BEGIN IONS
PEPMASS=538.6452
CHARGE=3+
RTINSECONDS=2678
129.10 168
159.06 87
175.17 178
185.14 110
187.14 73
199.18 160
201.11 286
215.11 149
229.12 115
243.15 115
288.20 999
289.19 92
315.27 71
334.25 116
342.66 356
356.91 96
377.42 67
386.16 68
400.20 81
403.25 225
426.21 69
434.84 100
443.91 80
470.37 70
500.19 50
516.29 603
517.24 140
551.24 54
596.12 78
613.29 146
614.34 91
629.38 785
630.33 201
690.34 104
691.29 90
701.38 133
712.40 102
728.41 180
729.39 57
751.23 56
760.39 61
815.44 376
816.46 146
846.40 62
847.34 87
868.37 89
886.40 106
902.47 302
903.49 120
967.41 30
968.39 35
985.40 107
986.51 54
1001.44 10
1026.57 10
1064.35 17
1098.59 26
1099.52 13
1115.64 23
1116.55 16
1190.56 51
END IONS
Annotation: [(175.17, "y1"), (215.11, "a2"), (243.15, "b2"), (288.20, "y2"), (315.27, "y5 2+"), (356.91, "b6 2+"), (386.16, "y3-NH3"), (400.20, "b7 2+"), (403.25, "y3"), (434.84, "b8-H2O 2+"), (443.91, "b8 2+"), (516.29, "y4"), (517.24, "y4 isotope"), (613.29, "b5"), (629.38, "y5"), (630.33, "y5 isotope"), (712.40, "b6"), (728.41, "y6"), (729.39, "y6 isotope"), (751.23, "y13 2+"), (815.44, "y7"), (816.46, "y7 isotope"), (868.37, "b8-H2O"), (886.40, "b8"), (902.47, "y8"), (903.49, "y8 isotope"), (967.41, "b9-H2O"), (968.39, "b9-NH3"), (985.40, "b9"), (986.51, "b9 isotope"), (1098.59, "b10"), (1099.52, "b10 isotope"), (1115.64, "y10"), (1116.55, "y10 isotope")]
First choice: LEKQNVSSVIIDLR
Posterior probability: 0.99
Mods: none
Precursor error: -0.6 ppm
Share of listed intensity explained: 69%
Bond coverage: 12 of 13
Measured neutral mass: 1612.914 Da

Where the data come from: Proteins were subjected to digestion with trypsin. Acquisition: HCD on Orbitrap Fusion. Fragment m/z values are accurate only to about 0.5.